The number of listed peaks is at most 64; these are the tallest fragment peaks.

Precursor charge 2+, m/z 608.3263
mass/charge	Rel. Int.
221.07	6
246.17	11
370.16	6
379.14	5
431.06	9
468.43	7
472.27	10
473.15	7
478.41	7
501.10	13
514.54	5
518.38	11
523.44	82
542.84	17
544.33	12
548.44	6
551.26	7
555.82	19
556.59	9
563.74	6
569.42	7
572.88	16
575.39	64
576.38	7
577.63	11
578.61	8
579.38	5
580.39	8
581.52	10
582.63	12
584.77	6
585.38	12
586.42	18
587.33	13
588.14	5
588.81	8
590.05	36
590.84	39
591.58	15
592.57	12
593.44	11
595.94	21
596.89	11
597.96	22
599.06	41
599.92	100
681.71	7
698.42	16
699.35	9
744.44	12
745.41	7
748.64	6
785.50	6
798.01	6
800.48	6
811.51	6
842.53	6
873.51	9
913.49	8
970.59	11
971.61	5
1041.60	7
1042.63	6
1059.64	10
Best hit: RGEEILSGAQR, 0.99
Chemical formula: C49H86N18O18 | Calculated mass: 1214.6367 Da | Explained intensity: 18% | Bonds covered: 8 of 10 | Taxon: Homo sapiens | Observed mass: 1214.638 Da | Cleavage: one end was not made by the enzyme
Ion assignments: 431.06 is y4, 472.27 is b4, 518.38 is y5, 585.38 is b5, 599.06 is prec-H2O^2, 698.42 is b6, 699.35 is b6 isotope, 744.44 is y7, 745.41 is y7 isotope, 785.50 is b7, 842.53 is b8, 873.51 is y8, 913.49 is b9, 1059.64 is y10

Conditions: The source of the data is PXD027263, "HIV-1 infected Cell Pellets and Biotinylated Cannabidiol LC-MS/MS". Taxon: Homo sapiens. Sample details: strain: U1 (HIV-1 infected promonocytic cell line); material: cell lysate, monocytes; treatment: D-biotin (control bait); extract: streptavidin pull-down, low salt wash (TNE50 + 0.1% NP40). Protease for the digest: trypsin. Note that the data were acquired on Orbitrap Fusion with CID fragmentation. Fragment masses are of low resolution, good to about 0.5 m/z.